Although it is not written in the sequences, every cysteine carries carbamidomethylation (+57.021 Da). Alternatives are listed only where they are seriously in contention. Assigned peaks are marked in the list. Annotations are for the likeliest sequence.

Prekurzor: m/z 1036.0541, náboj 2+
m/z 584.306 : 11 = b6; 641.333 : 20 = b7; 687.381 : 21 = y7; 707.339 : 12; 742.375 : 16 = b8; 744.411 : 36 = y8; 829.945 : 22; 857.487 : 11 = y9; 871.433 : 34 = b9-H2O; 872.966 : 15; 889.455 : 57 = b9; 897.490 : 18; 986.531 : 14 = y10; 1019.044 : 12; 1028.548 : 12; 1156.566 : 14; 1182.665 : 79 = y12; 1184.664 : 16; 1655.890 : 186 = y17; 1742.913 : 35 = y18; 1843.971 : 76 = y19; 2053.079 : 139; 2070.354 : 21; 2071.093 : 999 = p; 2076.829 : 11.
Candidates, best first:
* VQTSPAGTFPVELGPAVAAMK, 0.99
Modifications: none; Elemental formula: C93H151N23O28S; Share of listed intensity explained: 85%; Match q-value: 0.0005; Observed mass: 2070.094 Da

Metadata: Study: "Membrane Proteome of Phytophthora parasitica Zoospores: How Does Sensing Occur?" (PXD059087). The material is from Phytophthora nicotianae. The study asks which membrane proteins of Phytophthora parasitica zoospores could mediate environmental sensing, and whether they are polarized between flagella and cell body. Flagella and cell bodies were separated by vortexing, enriched for membrane proteins, gel-fractionated into bands and analysed by label-free LC-MS/MS in four biological replicates per fraction. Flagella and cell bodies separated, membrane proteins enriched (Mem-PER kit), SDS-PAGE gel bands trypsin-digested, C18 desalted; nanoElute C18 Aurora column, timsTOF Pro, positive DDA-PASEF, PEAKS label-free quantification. Recorded for this sample: material: zoospore cell body membrane fraction; time: zoospore stage; medium: V8 liquid medium, then 2% water agar for 7 days, zoospores released in water; extract: membrane-enriched (Mem-PER), SDS-PAGE gel band in-gel tryptic digest. Digestion: trypsin. Instrument = timsTOF Pro.